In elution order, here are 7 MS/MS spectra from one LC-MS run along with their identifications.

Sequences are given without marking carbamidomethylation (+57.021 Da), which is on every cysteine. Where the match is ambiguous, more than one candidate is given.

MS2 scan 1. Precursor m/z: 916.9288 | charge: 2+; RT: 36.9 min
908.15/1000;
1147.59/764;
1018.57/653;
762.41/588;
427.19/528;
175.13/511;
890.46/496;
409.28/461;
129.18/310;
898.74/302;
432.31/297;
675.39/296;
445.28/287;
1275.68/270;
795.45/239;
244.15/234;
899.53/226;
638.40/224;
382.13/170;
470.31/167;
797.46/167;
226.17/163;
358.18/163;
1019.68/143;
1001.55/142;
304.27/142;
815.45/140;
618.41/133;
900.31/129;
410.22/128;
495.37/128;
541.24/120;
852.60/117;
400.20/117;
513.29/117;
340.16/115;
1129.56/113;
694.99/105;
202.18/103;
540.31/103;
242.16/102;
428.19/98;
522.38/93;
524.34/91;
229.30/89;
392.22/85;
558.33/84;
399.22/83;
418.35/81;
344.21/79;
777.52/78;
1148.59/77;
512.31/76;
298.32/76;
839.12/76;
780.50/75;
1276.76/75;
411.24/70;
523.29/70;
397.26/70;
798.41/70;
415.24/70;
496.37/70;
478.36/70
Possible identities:
1) ENNSLKEQQSGWQER: 0.99
Explained intensity: 68%
Fragment annotation:
908.15/1000 = p-H2O++;
1147.59/764 = y9+;
1018.57/653 = y8+;
762.41/588 = y6+;
427.19/528 = b4-H2O+;
175.13/511 = y1+;
890.46/496 = y7+;
409.28/461 = ?;
129.18/310 = ?;
898.74/302 = ?;
432.31/297 = y3+;
675.39/296 = y5+;
445.28/287 = b4+;
1275.68/270 = y10+;
795.45/239 = y13++;
244.15/234 = b2+;
899.53/226 = ?;
638.40/224 = y10++;
382.13/170 = ?;
470.31/167 = ?;
797.46/167 = b7-H2O+;
226.17/163 = b2-H2O+;
358.18/163 = b3+;
1019.68/143 = y8+ iso1;
1001.55/142 = y8-NH3+;
304.27/142 = y2+;
815.45/140 = b7+;
618.41/133 = y4+;
900.31/129 = ?;
410.22/128 = ?;
495.37/128 = ?;
541.24/120 = b5-NH3+;
852.60/117 = y14++;
400.20/117 = ?;
513.29/117 = ?;
340.16/115 = b3-H2O+;
1129.56/113 = y9-H2O+;
694.99/105 = y11++;
202.18/103 = ?;
540.31/103 = b5-H2O+;
242.16/102 = ?;
428.19/98 = ?;
522.38/93 = ?;
524.34/91 = ?;
229.30/89 = ?;
392.22/85 = ?;
558.33/84 = b5+;
399.22/83 = ?;
418.35/81 = ?;
344.21/79 = ?;
777.52/78 = ?;
1148.59/77 = y9+ iso1;
512.31/76 = ?;
298.32/76 = ?;
839.12/76 = ?;
780.50/75 = ?;
1276.76/75 = y10+ iso1;
411.24/70 = ?;
523.29/70 = ?;
397.26/70 = ?;
798.41/70 = ?;
415.24/70 = y3-NH3+;
496.37/70 = ?;
478.36/70 = ?

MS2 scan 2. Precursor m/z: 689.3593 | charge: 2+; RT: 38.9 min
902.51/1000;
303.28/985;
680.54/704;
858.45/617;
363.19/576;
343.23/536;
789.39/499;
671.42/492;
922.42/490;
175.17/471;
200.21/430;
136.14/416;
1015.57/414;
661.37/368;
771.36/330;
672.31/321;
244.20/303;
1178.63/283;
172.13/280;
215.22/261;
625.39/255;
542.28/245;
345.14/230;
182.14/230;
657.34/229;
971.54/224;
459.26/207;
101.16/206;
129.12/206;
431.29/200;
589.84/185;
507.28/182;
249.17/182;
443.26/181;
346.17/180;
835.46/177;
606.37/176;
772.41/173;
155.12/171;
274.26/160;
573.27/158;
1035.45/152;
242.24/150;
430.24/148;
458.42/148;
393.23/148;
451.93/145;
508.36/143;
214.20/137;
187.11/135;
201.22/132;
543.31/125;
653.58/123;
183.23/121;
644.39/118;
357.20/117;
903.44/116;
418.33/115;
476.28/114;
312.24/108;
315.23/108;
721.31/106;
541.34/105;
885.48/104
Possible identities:
1) QAYILQNEDKR: 0.99
Explained intensity: 49%
Fragment annotation:
902.51/1000 = y7+;
303.28/985 = y2+;
680.54/704 = p-H2O++;
858.45/617 = ?;
363.19/576 = b3+;
343.23/536 = ?;
789.39/499 = y6+;
671.42/492 = ?;
922.42/490 = ?;
175.17/471 = y1+;
200.21/430 = b2+;
136.14/416 = imm(Y);
1015.57/414 = y8+;
661.37/368 = y5+;
771.36/330 = ?;
672.31/321 = ?;
244.20/303 = ?;
1178.63/283 = y9+;
172.13/280 = a2+;
215.22/261 = ?;
625.39/255 = y10++;
542.28/245 = ?;
345.14/230 = b3-H2O+;
182.14/230 = b2-H2O+;
657.34/229 = ?;
971.54/224 = ?;
459.26/207 = b4-NH3+;
101.16/206 = a1+;
129.12/206 = ?;
431.29/200 = ?;
589.84/185 = y9++;
507.28/182 = ?;
249.17/182 = ?;
443.26/181 = ?;
346.17/180 = ?;
835.46/177 = ?;
606.37/176 = ?;
772.41/173 = ?;
155.12/171 = ?;
274.26/160 = ?;
573.27/158 = ?;
1035.45/152 = ?;
242.24/150 = ?;
430.24/148 = ?;
458.42/148 = ?;
393.23/148 = ?;
451.93/145 = y7++;
508.36/143 = ?;
214.20/137 = ?;
187.11/135 = ?;
201.22/132 = ?;
543.31/125 = ?;
653.58/123 = ?;
183.23/121 = ?;
644.39/118 = ?;
357.20/117 = ?;
903.44/116 = y7+ iso1;
418.33/115 = y3+;
476.28/114 = b4+;
312.24/108 = ?;
315.23/108 = ?;
721.31/106 = ?;
541.34/105 = ?;
885.48/104 = y7-NH3+

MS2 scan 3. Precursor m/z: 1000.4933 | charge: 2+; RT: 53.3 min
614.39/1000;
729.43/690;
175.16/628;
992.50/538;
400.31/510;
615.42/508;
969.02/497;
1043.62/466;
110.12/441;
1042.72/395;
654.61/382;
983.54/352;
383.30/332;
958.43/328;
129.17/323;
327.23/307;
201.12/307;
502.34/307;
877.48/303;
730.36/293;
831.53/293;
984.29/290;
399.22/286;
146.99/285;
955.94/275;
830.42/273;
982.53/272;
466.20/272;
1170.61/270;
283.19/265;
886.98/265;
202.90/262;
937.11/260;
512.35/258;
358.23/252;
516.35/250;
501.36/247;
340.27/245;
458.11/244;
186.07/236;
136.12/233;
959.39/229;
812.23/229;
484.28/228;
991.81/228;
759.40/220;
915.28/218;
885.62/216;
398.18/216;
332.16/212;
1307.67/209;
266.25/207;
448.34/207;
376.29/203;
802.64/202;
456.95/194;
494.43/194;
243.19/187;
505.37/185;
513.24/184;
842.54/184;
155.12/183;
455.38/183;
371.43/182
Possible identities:
1) GDTAQGYHQSLIDITPQR: 0.99
Explained intensity: 41%
Fragment annotation:
614.39/1000 = y5+;
729.43/690 = y6+;
175.16/628 = y1+;
992.50/538 = ?;
400.31/510 = y3+;
615.42/508 = y5+ iso1;
969.02/497 = ?;
1043.62/466 = ?;
110.12/441 = imm(H);
1042.72/395 = y9+;
654.61/382 = y11++;
983.54/352 = ?;
383.30/332 = ?;
958.43/328 = b9+;
129.17/323 = ?;
327.23/307 = b4-H2O+;
201.12/307 = ?;
502.34/307 = ?;
877.48/303 = ?;
730.36/293 = y6+ iso1;
831.53/293 = ?;
984.29/290 = ?;
399.22/286 = ?;
146.99/285 = ?;
955.94/275 = ?;
830.42/273 = b8+;
982.53/272 = ?;
466.20/272 = ?;
1170.61/270 = y10+;
283.19/265 = ?;
886.98/265 = ?;
202.90/262 = ?;
937.11/260 = ?;
512.35/258 = ?;
358.23/252 = ?;
516.35/250 = ?;
501.36/247 = y4+;
340.27/245 = ?;
458.11/244 = ?;
186.07/236 = ?;
136.12/233 = imm(Y);
959.39/229 = b9+ iso1;
812.23/229 = ?;
484.28/228 = y4-NH3+;
991.81/228 = p-H2O++;
759.40/220 = ?;
915.28/218 = ?;
885.62/216 = ?;
398.18/216 = ?;
332.16/212 = ?;
1307.67/209 = y11+;
266.25/207 = ?;
448.34/207 = ?;
376.29/203 = ?;
802.64/202 = ?;
456.95/194 = ?;
494.43/194 = ?;
243.19/187 = ?;
505.37/185 = ?;
513.24/184 = ?;
842.54/184 = y7+;
155.12/183 = b2-H2O+;
455.38/183 = ?;
371.43/182 = ?

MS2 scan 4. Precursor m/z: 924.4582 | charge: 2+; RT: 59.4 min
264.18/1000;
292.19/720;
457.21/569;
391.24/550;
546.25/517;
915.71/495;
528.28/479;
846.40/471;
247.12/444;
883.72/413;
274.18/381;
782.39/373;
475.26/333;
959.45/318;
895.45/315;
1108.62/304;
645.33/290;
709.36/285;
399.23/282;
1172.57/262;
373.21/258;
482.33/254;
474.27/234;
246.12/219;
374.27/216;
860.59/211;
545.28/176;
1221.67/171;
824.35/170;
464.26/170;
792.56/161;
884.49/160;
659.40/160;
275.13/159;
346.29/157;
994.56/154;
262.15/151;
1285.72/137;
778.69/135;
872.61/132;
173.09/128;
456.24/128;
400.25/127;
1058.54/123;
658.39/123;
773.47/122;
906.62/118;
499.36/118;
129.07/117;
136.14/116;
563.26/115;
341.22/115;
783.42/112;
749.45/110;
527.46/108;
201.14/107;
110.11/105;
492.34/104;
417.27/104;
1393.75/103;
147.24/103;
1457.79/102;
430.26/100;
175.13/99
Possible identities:
1) QYVTALNVIHYM[Oxidation]HDK: 0.99
Explained intensity: 58%
Fragment annotation:
264.18/1000 = a2+;
292.19/720 = b2+;
457.21/569 = ?;
391.24/550 = b3+;
546.25/517 = y4+;
915.71/495 = p-H2O++;
528.28/479 = y4-H2O+;
846.40/471 = y6+;
247.12/444 = ?;
883.72/413 = ?;
274.18/381 = b2-H2O+;
782.39/373 = ?;
475.26/333 = b4-NH3+;
959.45/318 = y7+;
895.45/315 = ?;
1108.62/304 = ?;
645.33/290 = ?;
709.36/285 = y5+;
399.23/282 = y3+;
1172.57/262 = y9+;
373.21/258 = b3-H2O+;
482.33/254 = ?;
474.27/234 = b4-H2O+;
246.12/219 = ?;
374.27/216 = ?;
860.59/211 = y14++;
545.28/176 = b5-H2O+;
1221.67/171 = ?;
824.35/170 = ?;
464.26/170 = a4+;
792.56/161 = ?;
884.49/160 = ?;
659.40/160 = b6-NH3+;
275.13/159 = ?;
346.29/157 = ?;
994.56/154 = ?;
262.15/151 = y2+;
1285.72/137 = y10+;
778.69/135 = ?;
872.61/132 = ?;
173.09/128 = ?;
456.24/128 = ?;
400.25/127 = ?;
1058.54/123 = y8+;
658.39/123 = b6-H2O+;
773.47/122 = b7-NH3+;
906.62/118 = ?;
499.36/118 = ?;
129.07/117 = y1-H2O+;
136.14/116 = imm(Y);
563.26/115 = b5+;
341.22/115 = ?;
783.42/112 = ?;
749.45/110 = ?;
527.46/108 = ?;
201.14/107 = ?;
110.11/105 = imm(H);
492.34/104 = b4+;
417.27/104 = ?;
1393.75/103 = ?;
147.24/103 = y1+;
1457.79/102 = y12+;
430.26/100 = ?;
175.13/99 = ?

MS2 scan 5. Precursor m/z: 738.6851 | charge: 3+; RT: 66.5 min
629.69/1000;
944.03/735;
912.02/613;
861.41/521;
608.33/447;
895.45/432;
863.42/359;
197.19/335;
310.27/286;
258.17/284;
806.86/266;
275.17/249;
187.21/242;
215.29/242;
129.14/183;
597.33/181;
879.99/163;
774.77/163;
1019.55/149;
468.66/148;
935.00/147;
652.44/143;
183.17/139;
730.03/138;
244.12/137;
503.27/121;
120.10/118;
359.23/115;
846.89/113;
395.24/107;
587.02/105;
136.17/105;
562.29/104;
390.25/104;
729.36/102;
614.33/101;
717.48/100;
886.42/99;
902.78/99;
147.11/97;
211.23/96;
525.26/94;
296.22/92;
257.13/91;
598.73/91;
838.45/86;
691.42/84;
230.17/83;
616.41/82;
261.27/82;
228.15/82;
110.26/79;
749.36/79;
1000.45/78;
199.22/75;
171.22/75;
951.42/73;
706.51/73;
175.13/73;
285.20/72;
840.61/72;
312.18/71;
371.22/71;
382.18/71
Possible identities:
1) LTLPPGATVEHM[Oxidation]LM[Oxidation]EGDDQK: 0.99
Explained intensity: 43%
Fragment annotation:
629.69/1000 = y17+++;
944.03/735 = y17++;
912.02/613 = ?;
861.41/521 = ?;
608.33/447 = ?;
895.45/432 = y16++;
863.42/359 = ?;
197.19/335 = b2-H2O+;
310.27/286 = b3-H2O+;
258.17/284 = y2-NH3+;
806.86/266 = ?;
275.17/249 = y2+;
187.21/242 = a2+;
215.29/242 = b2+;
129.14/183 = y1-H2O+;
597.33/181 = ?;
879.99/163 = ?;
774.77/163 = ?;
1019.55/149 = ?;
468.66/148 = ?;
935.00/147 = ?;
652.44/143 = ?;
183.17/139 = ?;
730.03/138 = ?;
244.12/137 = ?;
503.27/121 = ?;
120.10/118 = ?;
359.23/115 = ?;
846.89/113 = ?;
395.24/107 = ?;
587.02/105 = ?;
136.17/105 = ?;
562.29/104 = y5+;
390.25/104 = y3+;
729.36/102 = ?;
614.33/101 = ?;
717.48/100 = ?;
886.42/99 = ?;
902.78/99 = ?;
147.11/97 = y1+;
211.23/96 = ?;
525.26/94 = ?;
296.22/92 = ?;
257.13/91 = y2-H2O+;
598.73/91 = ?;
838.45/86 = y7+;
691.42/84 = y6+;
230.17/83 = ?;
616.41/82 = ?;
261.27/82 = ?;
228.15/82 = ?;
110.26/79 = imm(H);
749.36/79 = ?;
1000.45/78 = y18++;
199.22/75 = ?;
171.22/75 = ?;
951.42/73 = y8+;
706.51/73 = ?;
175.13/73 = ?;
285.20/72 = ?;
840.61/72 = ?;
312.18/71 = ?;
371.22/71 = ?;
382.18/71 = ?

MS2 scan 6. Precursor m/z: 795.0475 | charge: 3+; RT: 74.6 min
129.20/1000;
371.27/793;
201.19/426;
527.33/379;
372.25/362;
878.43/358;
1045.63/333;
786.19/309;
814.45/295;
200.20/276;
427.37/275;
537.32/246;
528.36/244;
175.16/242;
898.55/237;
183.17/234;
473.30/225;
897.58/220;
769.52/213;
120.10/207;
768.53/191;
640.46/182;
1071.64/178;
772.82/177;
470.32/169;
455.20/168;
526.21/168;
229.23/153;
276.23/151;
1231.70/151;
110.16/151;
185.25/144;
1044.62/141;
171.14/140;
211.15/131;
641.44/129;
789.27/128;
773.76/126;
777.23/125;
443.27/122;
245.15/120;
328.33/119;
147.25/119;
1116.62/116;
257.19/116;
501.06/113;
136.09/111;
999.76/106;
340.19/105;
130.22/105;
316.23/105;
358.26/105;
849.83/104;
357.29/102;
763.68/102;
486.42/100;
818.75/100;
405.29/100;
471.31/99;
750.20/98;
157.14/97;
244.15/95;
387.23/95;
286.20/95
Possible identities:
1) AKQDLEMEALTFKPEDWGM[Oxidation]K: 0.90
Explained intensity: 29%
Fragment annotation:
129.20/1000 = y1-H2O+;
371.27/793 = ?;
201.19/426 = ?;
527.33/379 = ?;
372.25/362 = ?;
878.43/358 = y7+;
1045.63/333 = b18++;
786.19/309 = ?;
814.45/295 = ?;
200.20/276 = b2+;
427.37/275 = ?;
537.32/246 = y4+;
528.36/244 = ?;
175.16/242 = ?;
898.55/237 = ?;
183.17/234 = b2-NH3+;
473.30/225 = b8++;
897.58/220 = ?;
769.52/213 = ?;
120.10/207 = imm(F);
768.53/191 = ?;
640.46/182 = ?;
1071.64/178 = ?;
772.82/177 = ?;
470.32/169 = ?;
455.20/168 = ?;
526.21/168 = ?;
229.23/153 = ?;
276.23/151 = y2-H2O+;
1231.70/151 = ?;
110.16/151 = ?;
185.25/144 = ?;
1044.62/141 = ?;
171.14/140 = ?;
211.15/131 = ?;
641.44/129 = ?;
789.27/128 = p-H2O+++;
773.76/126 = ?;
777.23/125 = ?;
443.27/122 = b4+;
245.15/120 = ?;
328.33/119 = b3+;
147.25/119 = y1+;
1116.62/116 = ?;
257.19/116 = ?;
501.06/113 = ?;
136.09/111 = ?;
999.76/106 = ?;
340.19/105 = ?;
130.22/105 = ?;
316.23/105 = ?;
358.26/105 = ?;
849.83/104 = y14++;
357.29/102 = ?;
763.68/102 = ?;
486.42/100 = ?;
818.75/100 = ?;
405.29/100 = ?;
471.31/99 = ?;
750.20/98 = ?;
157.14/97 = ?;
244.15/95 = ?;
387.23/95 = ?;
286.20/95 = ?

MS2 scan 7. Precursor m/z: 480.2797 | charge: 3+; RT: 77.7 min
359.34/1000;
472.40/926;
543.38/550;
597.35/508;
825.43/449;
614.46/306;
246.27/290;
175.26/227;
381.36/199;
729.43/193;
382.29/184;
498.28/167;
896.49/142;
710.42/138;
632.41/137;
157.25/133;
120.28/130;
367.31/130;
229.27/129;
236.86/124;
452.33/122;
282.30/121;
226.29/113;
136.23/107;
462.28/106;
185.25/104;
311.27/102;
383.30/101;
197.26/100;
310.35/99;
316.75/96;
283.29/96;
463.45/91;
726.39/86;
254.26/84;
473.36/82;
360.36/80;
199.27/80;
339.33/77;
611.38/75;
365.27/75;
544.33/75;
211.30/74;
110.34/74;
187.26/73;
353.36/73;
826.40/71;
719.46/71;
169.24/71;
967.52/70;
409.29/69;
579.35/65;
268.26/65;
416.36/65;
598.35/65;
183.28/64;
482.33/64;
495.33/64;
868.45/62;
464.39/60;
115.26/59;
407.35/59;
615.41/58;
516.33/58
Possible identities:
1) VPLATDIDAAIIAR: 0.98
Explained intensity: 66%
Fragment annotation:
359.34/1000 = y3+;
472.40/926 = y4+;
543.38/550 = y5+;
597.35/508 = b6+ or b12++;
825.43/449 = b8+;
614.46/306 = y6+;
246.27/290 = y2+;
175.26/227 = y1+;
381.36/199 = b4+;
729.43/193 = y7+;
382.29/184 = ?;
498.28/167 = ?;
896.49/142 = b9+;
710.42/138 = b7+;
632.41/137 = ?;
157.25/133 = y1-H2O+;
120.28/130 = ?;
367.31/130 = ?;
229.27/129 = y2-NH3+;
236.86/124 = y4++;
452.33/122 = ?;
282.30/121 = a3+;
226.29/113 = ?;
136.23/107 = ?;
462.28/106 = ?;
185.25/104 = ?;
311.27/102 = ?;
383.30/101 = ?;
197.26/100 = b2+;
310.35/99 = b3+;
316.75/96 = ?;
283.29/96 = ?;
463.45/91 = ?;
726.39/86 = ?;
254.26/84 = ?;
473.36/82 = y4+ iso1;
360.36/80 = y3+ iso1;
199.27/80 = ?;
339.33/77 = ?;
611.38/75 = ?;
365.27/75 = y7++;
544.33/75 = y5+ iso1;
211.30/74 = ?;
110.34/74 = ?;
187.26/73 = ?;
353.36/73 = ?;
826.40/71 = b8+ iso1;
719.46/71 = ?;
169.24/71 = a2+;
967.52/70 = b10+;
409.29/69 = ?;
579.35/65 = b6-H2O+;
268.26/65 = ?;
416.36/65 = ?;
598.35/65 = ?;
183.28/64 = ?;
482.33/64 = b5+;
495.33/64 = ?;
868.45/62 = ?;
464.39/60 = ?;
115.26/59 = ?;
407.35/59 = ?;
615.41/58 = y6+ iso1;
516.33/58 = ?

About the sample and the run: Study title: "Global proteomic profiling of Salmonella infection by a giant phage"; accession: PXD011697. The sample: organism: Salmonella enterica serovar Typhimurium; material: cells; medium: M9CA medium with glucose. Digest: trypsin. The data come from Orbitrap Fusion Lumos. The fragment scans are low resolution (about ±0.5 m/z).